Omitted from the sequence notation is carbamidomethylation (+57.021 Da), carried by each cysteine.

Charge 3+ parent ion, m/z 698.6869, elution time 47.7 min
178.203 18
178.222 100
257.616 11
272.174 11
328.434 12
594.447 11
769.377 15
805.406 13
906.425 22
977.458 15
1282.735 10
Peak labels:
| m/z | ion |
|---|---|
| 272.174 | y2 +PR |
| 906.425 | y8 |
| 977.458 | y9 +A |
| 769.377 | y15(2+) |
Shortlist:
1. ATAK[+114.0429]ATVAAFAASEGHSHPR, probability 60%

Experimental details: The material is from Homo sapiens. Sample details: strain: HEK293T; material: cells; genotype: mysterin RING finger and RZ finger mutant (H4014N/H4509A) overexpression; extract: K-ε-GG ubiquitin remnant peptide enrichment. Digest: trypsin. Which instrument and fragmentation? Orbitrap Fusion Lumos and HCD.